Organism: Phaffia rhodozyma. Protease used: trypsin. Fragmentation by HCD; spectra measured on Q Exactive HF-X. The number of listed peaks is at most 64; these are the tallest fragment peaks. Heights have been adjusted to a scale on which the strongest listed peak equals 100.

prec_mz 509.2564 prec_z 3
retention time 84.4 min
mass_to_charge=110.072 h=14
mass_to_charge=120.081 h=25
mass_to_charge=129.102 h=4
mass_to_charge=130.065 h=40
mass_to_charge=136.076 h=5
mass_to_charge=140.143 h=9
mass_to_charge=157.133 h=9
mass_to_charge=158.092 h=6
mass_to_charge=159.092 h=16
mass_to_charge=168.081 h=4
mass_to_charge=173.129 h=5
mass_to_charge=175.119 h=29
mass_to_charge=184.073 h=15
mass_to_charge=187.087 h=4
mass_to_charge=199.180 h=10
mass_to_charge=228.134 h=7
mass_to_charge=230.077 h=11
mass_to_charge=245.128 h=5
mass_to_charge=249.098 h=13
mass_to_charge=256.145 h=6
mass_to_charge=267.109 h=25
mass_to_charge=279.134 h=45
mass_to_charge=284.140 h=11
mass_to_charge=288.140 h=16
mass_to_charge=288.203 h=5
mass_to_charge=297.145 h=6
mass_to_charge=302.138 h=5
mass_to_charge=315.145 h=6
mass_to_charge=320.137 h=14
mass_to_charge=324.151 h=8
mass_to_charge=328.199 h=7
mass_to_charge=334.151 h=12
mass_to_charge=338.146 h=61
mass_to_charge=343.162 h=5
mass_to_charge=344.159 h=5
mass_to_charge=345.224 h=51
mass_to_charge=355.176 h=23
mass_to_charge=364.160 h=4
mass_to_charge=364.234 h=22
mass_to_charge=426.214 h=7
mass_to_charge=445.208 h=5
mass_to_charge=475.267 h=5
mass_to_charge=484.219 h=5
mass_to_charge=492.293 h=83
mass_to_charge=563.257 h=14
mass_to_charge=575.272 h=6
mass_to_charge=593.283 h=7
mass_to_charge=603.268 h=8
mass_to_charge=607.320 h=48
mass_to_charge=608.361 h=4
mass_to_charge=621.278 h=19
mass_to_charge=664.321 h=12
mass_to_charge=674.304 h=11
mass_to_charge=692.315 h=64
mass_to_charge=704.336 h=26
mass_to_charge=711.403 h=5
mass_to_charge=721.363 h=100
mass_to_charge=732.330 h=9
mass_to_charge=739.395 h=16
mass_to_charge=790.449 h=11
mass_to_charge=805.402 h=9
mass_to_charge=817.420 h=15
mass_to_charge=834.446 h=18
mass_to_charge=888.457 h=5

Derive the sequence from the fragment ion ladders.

In neutral form, the 3+ precursor at m/z 509.2564 has a mass of 1524.747 Da.

y series, C-terminal residue first, counted from water plus a proton (19.018):
y1 175.119: +156.101 = R
y2 288.203: +113.084 = L/I
y3 345.224: +57.021 = G
y4 492.293: +147.069 = F
y5 607.320: +115.027 = D
y6 721.363: +114.043 = N
y7 834.446: +113.083 = L/I
Last y -> MH+ (whole peptide): 691.31 = unidentified residues

For the b series, read from the N-terminus and start from a proton (1.007):
b2 267.109: +266.102 = tentatively E + H, order unknown
b3 338.146: +71.037 = A
b5 621.278: +283.132 = tentatively P + W, order unknown
b6 692.315: +71.037 = A
b7 805.402: +113.087 = L/I

Sequence with mass gaps: <gap 266.102>A<gap 283.132>ALNDFGLR. Mass does not tell L from I, so L stands for either.

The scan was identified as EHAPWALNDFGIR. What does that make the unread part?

Gap 266.102 -> EH (266.102)
Gap 283.132 -> PW (283.132)
Its calculated mass is 1524.747 Da, and the precursor gives 1524.747.

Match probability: 99%
Assigned peaks: 110.072 [Imm-H], 120.081 [Imm-F], 158.092 [y1-NH3], 159.092 [Imm-W], 175.119 [y1], 228.134 [int. LN], 230.077 [int. ND], 249.098 [b2-H2O], 256.145 [int. PW-CO], 267.109 [b2], 284.140 [int. PW], 288.203 [y2], 302.138 [b5-H2O^2+], 320.137 [b3-H2O], 328.199 [y3-NH3], 338.146 [b3], 343.162 [int. LND], 345.224 [y3], 355.176 [int. APW], 426.214 [int. APWA], 475.267 [y4-NH3], 492.293 [y4], 593.283 [a5], 603.268 [b5-H2O], 607.320 [y5], 621.278 [b5], 664.321 [a6], 674.304 [b6-H2O], 692.315 [b6], 704.336 [y6-NH3], 721.363 [y6], 805.402 [b7], 817.420 [y7-NH3], 834.446 [y7], 888.457 [y8-NH3]